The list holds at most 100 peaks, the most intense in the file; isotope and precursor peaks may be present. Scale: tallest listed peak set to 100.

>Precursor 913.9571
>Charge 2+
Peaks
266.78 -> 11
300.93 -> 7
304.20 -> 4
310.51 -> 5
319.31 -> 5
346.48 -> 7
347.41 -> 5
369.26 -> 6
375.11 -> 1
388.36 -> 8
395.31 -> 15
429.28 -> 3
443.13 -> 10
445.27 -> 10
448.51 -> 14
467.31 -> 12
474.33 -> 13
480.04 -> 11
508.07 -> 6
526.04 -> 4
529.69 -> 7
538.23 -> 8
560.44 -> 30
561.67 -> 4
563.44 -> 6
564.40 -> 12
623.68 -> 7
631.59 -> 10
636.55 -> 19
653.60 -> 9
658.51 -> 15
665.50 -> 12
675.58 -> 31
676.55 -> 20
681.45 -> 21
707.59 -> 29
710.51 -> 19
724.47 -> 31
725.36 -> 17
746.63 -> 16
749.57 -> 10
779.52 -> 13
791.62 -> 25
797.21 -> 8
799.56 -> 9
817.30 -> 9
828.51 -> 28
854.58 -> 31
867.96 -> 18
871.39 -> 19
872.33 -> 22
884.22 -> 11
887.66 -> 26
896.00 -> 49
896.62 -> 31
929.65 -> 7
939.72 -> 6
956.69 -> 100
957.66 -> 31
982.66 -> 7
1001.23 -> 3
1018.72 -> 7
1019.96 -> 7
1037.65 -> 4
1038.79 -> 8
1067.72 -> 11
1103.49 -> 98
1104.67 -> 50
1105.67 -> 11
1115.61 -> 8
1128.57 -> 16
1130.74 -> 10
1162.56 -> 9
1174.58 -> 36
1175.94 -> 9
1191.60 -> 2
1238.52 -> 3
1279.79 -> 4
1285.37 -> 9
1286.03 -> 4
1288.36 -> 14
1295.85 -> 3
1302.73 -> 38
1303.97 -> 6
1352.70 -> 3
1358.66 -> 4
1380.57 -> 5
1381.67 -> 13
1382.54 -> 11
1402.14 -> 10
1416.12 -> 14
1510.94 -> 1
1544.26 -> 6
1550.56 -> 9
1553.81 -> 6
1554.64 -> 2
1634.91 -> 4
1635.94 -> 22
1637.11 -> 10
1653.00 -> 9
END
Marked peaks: y5 = 560.44 | y6 +D = 675.58 | y7 +A = 746.63 | y9 +PL = 956.69 | y10 +M[+15.9949] = 1103.49 | y11 +A = 1174.58 | y12 +Q = 1302.73 | b5 = 653.60 | b6 +A = 724.47 | b7 +M[+15.9949] = 871.39 | b14 = 1553.81 | b15 +V = 1653.00 | b3-NH3 = 395.31 | b5-NH3 = 636.55 | b6-NH3 = 707.59 | b7-NH3 = 854.58 | b15-H2O = 1634.91 | b15-NH3 = 1635.94 | b6 isotope = 725.36 | y9 isotope = 957.66 | y10 isotope = 1104.67 | b14 isotope = 1554.64 | b15-NH3 isotope = 1637.11
Call: [+26.0157]-QEQIQAM[+15.9949]PLADSQAVR
Estimated probability: 0.40
Could also be: -
Neutral mass: 1825.900 Da

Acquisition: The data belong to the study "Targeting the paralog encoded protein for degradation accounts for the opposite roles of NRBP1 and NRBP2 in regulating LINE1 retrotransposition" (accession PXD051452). Sampled organism(s): Homo sapiens. Sample conditions: strain: MCF-7; material: cells; extract: immunoprecipitate, in-gel trypsin digest. Digestion was done with trypsin. MS2 resolution: low (0.5 m/z tolerance).